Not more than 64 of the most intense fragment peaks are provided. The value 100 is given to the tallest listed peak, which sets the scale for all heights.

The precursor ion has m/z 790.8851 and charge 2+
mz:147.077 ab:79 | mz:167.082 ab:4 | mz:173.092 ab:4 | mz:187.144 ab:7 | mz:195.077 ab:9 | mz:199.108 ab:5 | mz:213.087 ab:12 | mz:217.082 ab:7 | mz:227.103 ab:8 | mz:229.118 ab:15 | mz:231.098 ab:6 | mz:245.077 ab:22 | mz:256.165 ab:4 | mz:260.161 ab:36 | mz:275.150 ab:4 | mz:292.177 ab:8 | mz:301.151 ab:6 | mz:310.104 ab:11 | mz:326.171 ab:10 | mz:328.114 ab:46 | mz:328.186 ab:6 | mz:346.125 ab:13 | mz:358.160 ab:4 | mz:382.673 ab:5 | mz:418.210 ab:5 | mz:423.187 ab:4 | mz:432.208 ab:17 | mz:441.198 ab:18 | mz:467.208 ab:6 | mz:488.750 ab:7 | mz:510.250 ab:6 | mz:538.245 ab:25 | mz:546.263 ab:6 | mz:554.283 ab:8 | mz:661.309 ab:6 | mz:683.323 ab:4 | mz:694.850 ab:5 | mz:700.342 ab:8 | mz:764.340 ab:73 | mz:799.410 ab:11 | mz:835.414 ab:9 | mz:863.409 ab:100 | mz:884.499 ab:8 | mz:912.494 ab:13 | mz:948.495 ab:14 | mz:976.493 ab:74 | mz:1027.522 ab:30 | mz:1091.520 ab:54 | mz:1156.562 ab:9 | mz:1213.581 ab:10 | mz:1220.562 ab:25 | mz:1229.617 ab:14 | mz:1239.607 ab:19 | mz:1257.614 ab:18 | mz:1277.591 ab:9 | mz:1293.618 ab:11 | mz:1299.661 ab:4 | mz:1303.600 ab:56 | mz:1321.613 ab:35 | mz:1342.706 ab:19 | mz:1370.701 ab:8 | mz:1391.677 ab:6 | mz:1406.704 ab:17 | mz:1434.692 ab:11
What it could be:
1. RYM[Oxidation]APEVLDETIQ: 0.99
Chemical formula: C68H109N17O24S
Mass error: +0.3 ppm
Share of listed intensity explained: 85%
Bond coverage: 9 of 12
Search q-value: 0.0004
Protein's organism: Mus musculus
Measured neutral mass: 1579.756 Da
Stretches of unproven order: R1-M3, P5-E6
Interpreted peaks:
- y1, 147.077
- y2, 260.161
- b3, 467.208
- b4, 538.245
- b6, 764.340
- b6++, 382.673
- b7, 863.409
- b7++, 432.208
- b8, 976.493
- b8++, 488.750
- b9, 1091.520
- b9++, 546.263
- b10, 1220.562
- b11, 1321.613
- b11++, 661.309
- b12, 1434.692
- b6-CH4SO, 700.342
- b7-CH4SO, 799.410
- b8-CH4SO, 912.494
- b9-CH4SO, 1027.522
- b10-CH4SO, 1156.562
- b11-CH4SO, 1257.614
- b11-H2O, 1303.600
- b12-CH4SO, 1370.701
- a2, 292.177
- a4, 510.250
- a7, 835.414
- a8, 948.495
- a11, 1293.618
- a12, 1406.704
- int. PE-CO, 199.108
- int. ET-H2O, 213.087
- int. DE-CO, 217.082
- int. PE, 227.103
- int. EV, 229.118
- int. ET, 231.098
- int. DE, 245.077
- int. PEV, 326.171
- int. DET-H2O, 328.114
- int. VLD, 328.186
- int. DET, 346.125
- int. LDE, 358.160
- int. PEVLD, 554.283
- int. PEVLDE, 683.323

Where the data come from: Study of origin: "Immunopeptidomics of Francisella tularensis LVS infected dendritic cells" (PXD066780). No protease step here; the peptides were measured undigested. Spectra were acquired on Q Exactive.